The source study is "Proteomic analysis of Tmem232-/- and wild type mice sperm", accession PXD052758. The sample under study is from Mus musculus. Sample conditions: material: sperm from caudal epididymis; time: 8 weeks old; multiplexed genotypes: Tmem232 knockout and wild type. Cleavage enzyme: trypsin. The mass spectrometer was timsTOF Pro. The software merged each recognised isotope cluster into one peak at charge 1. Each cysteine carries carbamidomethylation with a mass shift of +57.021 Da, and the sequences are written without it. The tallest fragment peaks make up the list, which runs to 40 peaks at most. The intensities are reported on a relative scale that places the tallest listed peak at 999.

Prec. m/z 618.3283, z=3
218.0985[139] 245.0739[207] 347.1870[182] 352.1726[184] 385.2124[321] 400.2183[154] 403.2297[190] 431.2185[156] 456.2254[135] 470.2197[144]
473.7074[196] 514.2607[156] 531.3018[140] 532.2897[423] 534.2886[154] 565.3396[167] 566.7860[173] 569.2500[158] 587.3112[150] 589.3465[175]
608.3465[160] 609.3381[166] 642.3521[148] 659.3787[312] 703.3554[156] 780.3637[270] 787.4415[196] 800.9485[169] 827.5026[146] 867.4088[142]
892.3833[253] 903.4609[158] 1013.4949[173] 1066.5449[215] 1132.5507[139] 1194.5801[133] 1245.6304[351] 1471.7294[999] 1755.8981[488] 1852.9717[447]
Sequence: VGPKPELTEDQKQEVR
Match probability: 0.90
Modified residues: none | Calculated monoisotopic mass: 1851.9690 Da | Share of listed intensity explained: 48% | Bonds covered: 6 of 15 | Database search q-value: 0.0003 | From protein: Centrin-1 (Cetn1, P41209) | Location: 19-34 | Organism: Mus musculus | Observed mass: 1851.963 Da
Peak labels: int ED (245.0739), y3-H2O (385.2124), y3 (403.2297), y4-NH3 (514.2607), y9 2+ (566.7860), b6 (608.3465), y5-NH3 (642.3521), y5 (659.3787), y6 (787.4415), y8-H2O (1013.4949), b10 (1066.5449), y9 (1132.5507), b11 (1194.5801), y10 (1245.6304), y12 (1471.7294), p (1852.9717)